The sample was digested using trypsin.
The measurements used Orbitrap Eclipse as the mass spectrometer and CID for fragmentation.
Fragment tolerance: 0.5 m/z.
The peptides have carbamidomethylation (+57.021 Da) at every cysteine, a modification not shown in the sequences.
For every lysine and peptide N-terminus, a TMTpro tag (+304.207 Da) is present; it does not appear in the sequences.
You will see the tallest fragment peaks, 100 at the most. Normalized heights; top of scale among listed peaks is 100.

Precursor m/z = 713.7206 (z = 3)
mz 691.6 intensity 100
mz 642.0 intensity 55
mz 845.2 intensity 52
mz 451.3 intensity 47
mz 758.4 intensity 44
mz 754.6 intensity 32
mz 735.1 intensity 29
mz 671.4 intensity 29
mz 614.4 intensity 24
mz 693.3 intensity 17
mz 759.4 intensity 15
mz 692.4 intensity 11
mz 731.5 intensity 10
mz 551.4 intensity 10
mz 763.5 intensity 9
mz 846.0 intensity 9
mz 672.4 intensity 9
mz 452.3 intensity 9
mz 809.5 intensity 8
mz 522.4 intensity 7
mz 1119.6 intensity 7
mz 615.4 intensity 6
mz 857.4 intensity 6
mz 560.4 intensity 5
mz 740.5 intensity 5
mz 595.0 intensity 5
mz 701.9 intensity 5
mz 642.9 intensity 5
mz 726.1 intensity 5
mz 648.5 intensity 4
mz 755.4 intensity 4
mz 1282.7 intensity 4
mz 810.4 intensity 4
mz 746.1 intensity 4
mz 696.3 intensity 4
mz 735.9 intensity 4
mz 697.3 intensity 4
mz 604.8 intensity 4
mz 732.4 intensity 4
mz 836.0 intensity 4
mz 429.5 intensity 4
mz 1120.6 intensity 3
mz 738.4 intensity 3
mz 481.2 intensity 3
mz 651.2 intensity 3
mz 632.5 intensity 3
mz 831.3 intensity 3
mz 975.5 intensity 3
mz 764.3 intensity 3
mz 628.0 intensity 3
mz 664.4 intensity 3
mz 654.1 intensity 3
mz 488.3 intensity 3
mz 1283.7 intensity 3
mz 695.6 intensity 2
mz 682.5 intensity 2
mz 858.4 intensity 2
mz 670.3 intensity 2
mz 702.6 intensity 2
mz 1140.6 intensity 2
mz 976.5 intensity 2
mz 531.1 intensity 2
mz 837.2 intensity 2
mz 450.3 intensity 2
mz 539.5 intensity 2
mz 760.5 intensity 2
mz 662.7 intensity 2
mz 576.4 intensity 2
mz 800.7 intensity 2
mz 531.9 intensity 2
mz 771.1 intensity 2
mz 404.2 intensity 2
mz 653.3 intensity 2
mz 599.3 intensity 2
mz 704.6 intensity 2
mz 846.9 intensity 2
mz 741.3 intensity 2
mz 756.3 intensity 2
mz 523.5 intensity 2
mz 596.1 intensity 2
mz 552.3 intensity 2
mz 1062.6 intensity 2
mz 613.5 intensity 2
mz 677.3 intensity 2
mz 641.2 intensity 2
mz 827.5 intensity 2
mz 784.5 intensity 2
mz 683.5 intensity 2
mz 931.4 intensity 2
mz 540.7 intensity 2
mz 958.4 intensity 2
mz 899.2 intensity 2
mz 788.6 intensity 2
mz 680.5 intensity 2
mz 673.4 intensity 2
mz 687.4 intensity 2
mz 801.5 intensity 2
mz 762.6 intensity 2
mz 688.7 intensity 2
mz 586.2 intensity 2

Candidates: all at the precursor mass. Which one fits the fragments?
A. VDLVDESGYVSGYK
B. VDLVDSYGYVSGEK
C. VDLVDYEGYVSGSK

VDLVDESGYVSGYK, choice A. Matched b and y ions by option: 17 for A, 8 for B and 9 for C.

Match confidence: 99%
Annotation:
mz,ion
404.2,b1
451.3,y1
452.3,y1 13C
539.5,y7^2
551.4,b8-H2O^2
614.4,y2
615.4,y2 13C
642.0,b9^2
653.3,y3-H2O
671.4,y3
672.4,y3 13C
691.6,b10^2
731.5,b4
732.4,b4 13C
735.1,b11^2
754.6,y11^2
758.4,y4
759.4,y4 13C
763.5,b12^2
845.2,b13^2
857.4,y5
858.4,y5 13C
975.5,b6
1062.6,b7
1119.6,b8
1120.6,b8 13C
1282.7,b9
1283.7,b9 13C